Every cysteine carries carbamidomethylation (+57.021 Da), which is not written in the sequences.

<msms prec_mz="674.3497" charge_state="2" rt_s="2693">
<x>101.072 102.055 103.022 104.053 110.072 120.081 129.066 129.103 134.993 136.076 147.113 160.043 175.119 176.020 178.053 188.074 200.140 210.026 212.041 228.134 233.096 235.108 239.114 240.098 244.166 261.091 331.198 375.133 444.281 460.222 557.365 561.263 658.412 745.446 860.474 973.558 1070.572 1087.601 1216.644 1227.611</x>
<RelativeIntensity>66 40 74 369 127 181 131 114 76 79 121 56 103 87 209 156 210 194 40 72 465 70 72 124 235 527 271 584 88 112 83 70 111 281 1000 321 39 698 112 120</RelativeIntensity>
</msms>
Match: MENIDSTILSPK
Match confidence: 99%
Other possibilities: none found
Modified residues: none
Elemental formula: C57H98N14O21S
Calculated mass: 1346.6752 Da
Taxon: Homo sapiens
Identified fragments: 147.113 (y1), 244.166 (y2), 331.198 (y3), 444.281 (y4), 557.365 (y5), 658.412 (y6), 745.446 (y7), 860.474 (y8), 973.558 (y9), 1087.601 (y10), 1216.644 (y11), 261.091 (b2), 375.133 (b3), 129.103 (y1-H2O), 1070.572 (y10-NH3), 233.096 (a2), 200.140 (NI-CO internal), 228.134 (NI internal), 102.055 (E immonium), 104.053 (M immonium)

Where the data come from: The biological material was derived from Homo sapiens. Sample details: strain: U2OS; material: cells; method: Q Exactive HF; fraction: F2. The proteins had been digested by trypsin. Which fragmentation method? HCD.